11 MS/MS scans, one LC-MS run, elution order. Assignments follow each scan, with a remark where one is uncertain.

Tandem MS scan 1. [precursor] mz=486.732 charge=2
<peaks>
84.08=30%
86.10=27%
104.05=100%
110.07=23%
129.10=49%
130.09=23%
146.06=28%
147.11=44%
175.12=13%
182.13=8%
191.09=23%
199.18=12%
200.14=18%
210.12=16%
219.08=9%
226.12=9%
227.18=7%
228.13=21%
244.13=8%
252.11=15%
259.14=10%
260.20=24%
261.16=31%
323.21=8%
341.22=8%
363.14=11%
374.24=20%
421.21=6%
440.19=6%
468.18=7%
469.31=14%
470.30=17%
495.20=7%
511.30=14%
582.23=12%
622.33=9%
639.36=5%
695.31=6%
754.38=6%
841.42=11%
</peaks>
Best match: MSDQHNLK 0.99
Cleavages seen: 7 of 7
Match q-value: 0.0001
From protein: HTH-type transcriptional regulator MgrA (mgrA, P0C1S0)
Species: Staphylococcus aureus
Measured neutral mass: 971.449 Da
Annotated peaks: 147.11 y1 +K; 260.20 y2 +L; 374.24 y3 +N; 511.30 y4 +H; 639.36 y5 +Q; 754.38 y6 +D; 841.42 y7 +S; 421.21 y7^2; 219.08 b2 +MS; 129.10 y1-H2O; 130.09 y1-NH3; 622.33 y5-NH3; 191.09 a2; 200.14 int NL-CO; 228.13 int NL; 252.11 int HN; 468.18 int SDQH; 495.20 int DQHN; 84.08 imm(K-NH3); 86.10 imm(L/I); 104.05 imm(M); 110.07 imm(H)

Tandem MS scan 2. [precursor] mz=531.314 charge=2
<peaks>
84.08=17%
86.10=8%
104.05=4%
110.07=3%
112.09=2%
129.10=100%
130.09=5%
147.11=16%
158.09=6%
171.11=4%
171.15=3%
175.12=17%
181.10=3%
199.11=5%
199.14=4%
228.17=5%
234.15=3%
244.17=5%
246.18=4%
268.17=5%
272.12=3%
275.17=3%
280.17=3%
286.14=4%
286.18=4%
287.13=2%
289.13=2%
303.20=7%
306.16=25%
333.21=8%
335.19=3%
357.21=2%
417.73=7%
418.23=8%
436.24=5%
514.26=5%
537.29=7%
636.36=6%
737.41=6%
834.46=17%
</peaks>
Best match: VKPTVTTTSK 0.99
Cleavages seen: 8 of 9
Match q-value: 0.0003
From protein: Iron-regulated surface determinant protein A (isdA, Q99UX4)
Species: Staphylococcus aureus
Measured neutral mass: 1060.613 Da
Annotated peaks: 147.11 y1 +K; 234.15 y2 +S; 335.19 y3 +T; 436.24 y4 +T; 537.29 y5 +T; 636.36 y6 +V; 737.41 y7 +T; 834.46 y8 +P; 417.73 y8^2; 228.17 b2 +VK; 129.10 y1-H2O; 130.09 y1-NH3; 418.23 y4-H2O; 84.08 imm(K-NH3)

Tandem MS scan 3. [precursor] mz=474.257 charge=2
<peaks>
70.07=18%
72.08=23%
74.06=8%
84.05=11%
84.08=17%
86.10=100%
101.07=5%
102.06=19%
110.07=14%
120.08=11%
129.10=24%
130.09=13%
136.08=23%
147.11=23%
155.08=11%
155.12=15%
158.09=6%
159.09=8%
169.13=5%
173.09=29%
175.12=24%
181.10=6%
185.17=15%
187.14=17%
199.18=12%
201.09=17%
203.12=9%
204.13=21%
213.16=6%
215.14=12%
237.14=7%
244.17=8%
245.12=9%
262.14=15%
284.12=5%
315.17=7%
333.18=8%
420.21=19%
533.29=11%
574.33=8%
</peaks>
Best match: AETLISEGK 0.99
Cleavages seen: 6 of 8
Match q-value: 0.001
Measured neutral mass: 946.499 Da
Annotated peaks: 147.11 y1 +K; 204.13 y2 +G; 333.18 y3 +E; 420.21 y4 +S; 533.29 y5 +I; 201.09 b2 +AE; 129.10 y1-H2O; 130.09 y1-NH3; 315.17 y3-H2O; 284.12 b3-H2O; 173.09 a2; 187.14 int TL-CO; 215.14 int TL; 74.06 imm(T); 84.05 imm(E-H2O); 84.08 imm(K-NH3); 86.10 imm(L/I); 102.06 imm(E)

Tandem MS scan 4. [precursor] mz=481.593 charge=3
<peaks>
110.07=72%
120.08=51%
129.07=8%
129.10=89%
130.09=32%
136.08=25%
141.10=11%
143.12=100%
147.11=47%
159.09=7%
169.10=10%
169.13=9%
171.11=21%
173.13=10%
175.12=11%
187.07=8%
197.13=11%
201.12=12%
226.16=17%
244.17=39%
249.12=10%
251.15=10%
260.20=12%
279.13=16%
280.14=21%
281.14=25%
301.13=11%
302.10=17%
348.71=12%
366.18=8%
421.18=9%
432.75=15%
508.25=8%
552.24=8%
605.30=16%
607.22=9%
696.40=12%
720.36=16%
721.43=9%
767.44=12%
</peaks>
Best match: GLADDIHYSVKPK 0.90
Cleavages seen: 4 of 12
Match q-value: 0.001
Measured neutral mass: 1441.757 Da
Annotated peaks: 147.11 y1 +K; 244.17 y2 +P; 721.43 y6; 171.11 b2 +GL; 129.10 y1-H2O; 130.09 y1-NH3; 226.16 y2-H2O; 143.12 a2; 187.07 int AD; 251.15 int IH; 301.13 int HY; 302.10 int ADD; 366.18 int DIH; 110.07 imm(H); 136.08 imm(Y)

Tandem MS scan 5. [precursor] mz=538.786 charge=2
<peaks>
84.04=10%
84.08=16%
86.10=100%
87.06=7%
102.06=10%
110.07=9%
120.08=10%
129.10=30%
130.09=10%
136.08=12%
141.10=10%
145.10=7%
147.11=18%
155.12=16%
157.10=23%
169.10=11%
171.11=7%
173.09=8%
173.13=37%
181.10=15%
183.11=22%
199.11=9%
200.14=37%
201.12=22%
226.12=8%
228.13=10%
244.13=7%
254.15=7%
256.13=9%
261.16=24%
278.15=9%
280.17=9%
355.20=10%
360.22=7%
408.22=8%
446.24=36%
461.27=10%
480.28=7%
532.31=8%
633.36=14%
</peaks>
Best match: ISLTTDPAMK 0.45 or ISITTDPAMK 0.45
The I/L forms fit the peaks equally well.
Measured neutral mass: 1075.557 Da
Annotated peaks (top candidate): 147.11 y1 +K; 278.15 y2 +M; 446.24 y4 +PA; 201.12 b2 +IS; 129.10 y1-H2O; 130.09 y1-NH3; 183.11 b2-H2O; 173.13 a2; 84.08 imm(K-NH3); 86.10 imm(L/I)
Likely also present: VGAPTVEGATVTATVNK, charge 3, m/z 538.96; its peaks: 157.10 b2; 228.13 b3; 261.16 y2; 360.22 y3; 461.27 y4; 532.31 y5; 633.36 y6

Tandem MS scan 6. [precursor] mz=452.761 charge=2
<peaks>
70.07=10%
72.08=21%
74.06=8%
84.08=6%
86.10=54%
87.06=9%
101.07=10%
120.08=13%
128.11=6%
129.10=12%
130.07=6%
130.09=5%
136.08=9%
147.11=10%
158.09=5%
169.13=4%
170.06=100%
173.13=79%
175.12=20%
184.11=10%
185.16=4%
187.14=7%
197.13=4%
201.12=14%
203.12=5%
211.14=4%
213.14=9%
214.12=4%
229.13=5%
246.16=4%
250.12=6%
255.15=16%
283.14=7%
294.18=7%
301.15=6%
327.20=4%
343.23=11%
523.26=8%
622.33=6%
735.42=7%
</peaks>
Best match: TVDVFPVK 0.90
Cleavages seen: 3 of 7
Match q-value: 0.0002
Measured neutral mass: 903.507 Da
Annotated peaks: 147.11 y1 +K; 343.23 y3 +PV; 201.12 b2 +TV; 129.10 y1-H2O; 130.09 y1-NH3; 74.06 a1; 173.13 a2; 70.07 imm(P); 72.08 imm(V); 84.08 imm(K-NH3); 120.08 imm(F)

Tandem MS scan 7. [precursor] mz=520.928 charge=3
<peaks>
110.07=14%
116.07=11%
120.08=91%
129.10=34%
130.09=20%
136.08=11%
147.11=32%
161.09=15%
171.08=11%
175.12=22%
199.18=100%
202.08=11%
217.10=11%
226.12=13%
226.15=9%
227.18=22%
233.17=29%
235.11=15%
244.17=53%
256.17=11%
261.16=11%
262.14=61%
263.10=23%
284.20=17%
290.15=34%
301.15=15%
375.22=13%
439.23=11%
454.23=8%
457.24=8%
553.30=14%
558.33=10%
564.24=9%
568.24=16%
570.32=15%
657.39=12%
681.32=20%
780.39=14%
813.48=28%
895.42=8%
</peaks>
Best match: TSTTGLLSHVMNGDK 0.60
Measured neutral mass: 1559.762 Da
Annotated peaks: 147.11 y1 +K; 262.14 y2 +D; 564.24 y5 +MNG; 129.10 y1-H2O; 130.09 y1-NH3; 301.15 y3-H2O; 171.08 b2-H2O; 161.09 a2; 110.07 imm(H)
Likely also present: IIGVVSNIPK, charge 2, m/z 520.33; its peaks: 227.18 b2; 244.17 y2; 284.20 b3; 558.33 y5; 657.39 y6; 813.48 y8

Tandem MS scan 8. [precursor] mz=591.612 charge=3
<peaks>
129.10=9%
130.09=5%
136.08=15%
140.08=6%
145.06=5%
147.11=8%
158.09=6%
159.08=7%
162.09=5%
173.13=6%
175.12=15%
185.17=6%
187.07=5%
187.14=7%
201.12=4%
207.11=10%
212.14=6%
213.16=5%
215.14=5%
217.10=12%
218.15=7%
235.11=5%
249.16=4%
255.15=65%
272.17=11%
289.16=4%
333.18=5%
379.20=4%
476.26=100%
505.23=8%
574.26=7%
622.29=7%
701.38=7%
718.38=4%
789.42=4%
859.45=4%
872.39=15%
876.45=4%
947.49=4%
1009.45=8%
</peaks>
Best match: SGETIYIHGFSYENR 0.90
Cleavages seen: 5 of 14
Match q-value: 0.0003
Measured neutral mass: 1771.814 Da
Annotated peaks: 175.12 y1 +R; 289.16 y2 +N; 872.39 y7; 1009.45 y8 +H; 505.23 y8^2; 145.06 b2 +SG; 158.09 y1-NH3; 136.08 imm(Y)

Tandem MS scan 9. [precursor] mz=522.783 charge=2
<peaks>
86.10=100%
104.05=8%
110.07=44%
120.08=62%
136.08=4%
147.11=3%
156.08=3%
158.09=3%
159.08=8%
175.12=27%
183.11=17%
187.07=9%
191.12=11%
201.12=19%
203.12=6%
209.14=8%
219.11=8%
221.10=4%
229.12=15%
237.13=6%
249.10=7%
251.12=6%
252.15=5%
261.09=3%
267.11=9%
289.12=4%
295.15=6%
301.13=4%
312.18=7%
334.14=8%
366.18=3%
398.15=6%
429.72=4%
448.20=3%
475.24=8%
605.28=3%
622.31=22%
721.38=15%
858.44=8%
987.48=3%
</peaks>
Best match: EVDLNDVLK 0.90
Cleavages seen: 2 of 8
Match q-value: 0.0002
Measured neutral mass: 1043.551 Da
Annotated peaks: 147.11 y1 +K; 229.12 b2 +EV; 201.12 a2; 86.10 imm(L/I)
Likely also present: IDAFMEHVFYHR, charge 3, m/z 522.25; its peaks: 175.12 y1; 312.18 y2; 475.24 y3; 622.31 y4; 721.38 y5; 858.44 y6; 987.48 y7

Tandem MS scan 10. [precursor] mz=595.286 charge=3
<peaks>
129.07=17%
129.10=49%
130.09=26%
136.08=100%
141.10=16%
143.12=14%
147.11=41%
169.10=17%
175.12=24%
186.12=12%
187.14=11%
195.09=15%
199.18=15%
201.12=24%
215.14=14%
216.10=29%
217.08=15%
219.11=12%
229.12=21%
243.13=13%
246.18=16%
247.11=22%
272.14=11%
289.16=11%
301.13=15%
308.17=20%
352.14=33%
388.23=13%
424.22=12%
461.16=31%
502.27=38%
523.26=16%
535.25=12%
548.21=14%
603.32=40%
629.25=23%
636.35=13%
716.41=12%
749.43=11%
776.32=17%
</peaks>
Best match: HYC[+57.0215]PAFLETIQNYK 0.90
Cleavages seen: 6 of 13
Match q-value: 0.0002
Measured neutral mass: 1782.836 Da
Annotated peaks: 147.11 y1 +K; 424.22 y3 +NY; 301.13 b2 +HY; 461.16 b3 +C[+57.0215]; 629.25 b5 +PA; 776.32 b6 +F; 129.10 y1-H2O; 130.09 y1-NH3; 535.25 y4-NH3; 136.08 imm(Y)

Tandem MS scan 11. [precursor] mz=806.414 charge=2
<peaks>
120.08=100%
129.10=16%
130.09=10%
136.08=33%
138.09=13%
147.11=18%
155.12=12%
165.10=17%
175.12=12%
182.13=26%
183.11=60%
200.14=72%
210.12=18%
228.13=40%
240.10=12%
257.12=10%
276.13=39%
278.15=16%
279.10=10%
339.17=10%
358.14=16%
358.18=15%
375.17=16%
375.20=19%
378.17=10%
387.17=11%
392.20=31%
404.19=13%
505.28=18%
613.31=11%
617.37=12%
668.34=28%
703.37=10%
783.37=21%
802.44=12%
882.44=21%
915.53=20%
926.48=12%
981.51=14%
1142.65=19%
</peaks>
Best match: QVFQQVVDYLNMK 0.99
Cleavages seen: 10 of 12
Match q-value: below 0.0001
From protein: Hydrolase (supH, A0A0E7PWL2)
Species: Staphylococcus aureus
Measured neutral mass: 1610.813 Da
Annotated peaks: 147.11 y1 +K; 278.15 y2 +M; 392.20 y3 +N; 505.28 y4 +L; 668.34 y5 +Y; 783.37 y6 +D; 882.44 y7 +V; 981.51 y8 +V; 228.13 b2 +QV; 375.20 b3 +F; 129.10 y1-H2O; 130.09 y1-NH3; 375.17 y3-NH3; 210.12 b2-H2O; 358.18 b3-NH3; 613.31 b5-H2O; 926.48 b8-H2O; 200.14 a2; 257.12 int QQ; 276.13 int FQ; 279.10 int DY; 378.17 int VDY; 404.19 int FQQ; 120.08 imm(F); 136.08 imm(Y)
Likely also present: NDQINILVATDVAAR, charge 2, m/z 806.94; its peaks: 175.12 y1; 358.14 b3; 703.37 y7; 802.44 y8; 915.53 y9; 1142.65 y11

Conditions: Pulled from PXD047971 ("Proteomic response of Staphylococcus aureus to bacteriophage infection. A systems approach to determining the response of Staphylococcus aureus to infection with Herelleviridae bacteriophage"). In terms of species, the sample is from Staphylococcus aureus. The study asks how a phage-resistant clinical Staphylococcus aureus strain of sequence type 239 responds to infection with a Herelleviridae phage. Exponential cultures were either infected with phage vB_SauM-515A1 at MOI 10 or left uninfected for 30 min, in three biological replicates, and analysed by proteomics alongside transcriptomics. Sample details: strain: SA191REV (sequence type 239); material: cells; medium: LB. enzyme=trypsin. MS used: Q Exactive HF.